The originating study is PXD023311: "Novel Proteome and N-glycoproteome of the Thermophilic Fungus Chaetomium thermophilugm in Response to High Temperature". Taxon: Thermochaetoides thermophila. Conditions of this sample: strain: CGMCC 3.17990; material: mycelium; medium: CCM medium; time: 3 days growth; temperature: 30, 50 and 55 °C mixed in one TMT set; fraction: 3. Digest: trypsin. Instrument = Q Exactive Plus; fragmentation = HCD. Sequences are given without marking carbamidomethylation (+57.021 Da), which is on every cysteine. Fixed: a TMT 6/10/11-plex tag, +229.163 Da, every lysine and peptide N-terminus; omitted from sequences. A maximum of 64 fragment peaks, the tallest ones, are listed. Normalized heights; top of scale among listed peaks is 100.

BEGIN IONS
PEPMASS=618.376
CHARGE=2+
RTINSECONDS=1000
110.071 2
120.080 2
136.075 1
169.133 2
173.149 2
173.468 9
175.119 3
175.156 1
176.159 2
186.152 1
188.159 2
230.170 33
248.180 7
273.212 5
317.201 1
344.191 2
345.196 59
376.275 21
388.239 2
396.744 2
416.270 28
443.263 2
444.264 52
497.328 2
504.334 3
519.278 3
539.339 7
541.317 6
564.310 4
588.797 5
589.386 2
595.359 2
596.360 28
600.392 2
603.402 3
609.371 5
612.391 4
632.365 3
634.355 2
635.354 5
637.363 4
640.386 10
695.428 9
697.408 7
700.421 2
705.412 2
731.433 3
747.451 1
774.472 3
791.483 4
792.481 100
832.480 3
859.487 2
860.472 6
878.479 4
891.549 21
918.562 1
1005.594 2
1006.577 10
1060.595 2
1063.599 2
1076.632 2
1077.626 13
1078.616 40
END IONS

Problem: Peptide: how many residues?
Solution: 7 residues long.

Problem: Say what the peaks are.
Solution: 376.275: y1 +K | 539.339: y2 +Y | 596.360: y3 +G | 695.428: y4 +V | 792.481: y5 +P | 396.744: y5^2 | 891.549: y6 +V | 345.196: b1 +D | 444.264: b2 +V | 541.317: b3 +P | 640.386: b4 +V | 697.408: b5 +G | 860.472: b6 +Y | 317.201: a1 | 416.270: a2 | 612.391: a4 | 832.480: a6 | 609.371: p-H2O^2 | 136.075: imm(Y) | 230.170: tag ion

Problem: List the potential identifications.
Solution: DVPVGYK (90%)

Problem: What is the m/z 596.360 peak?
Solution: Identity of m/z 596.360: y3 - the last 3 residues (GYK), charge 1+.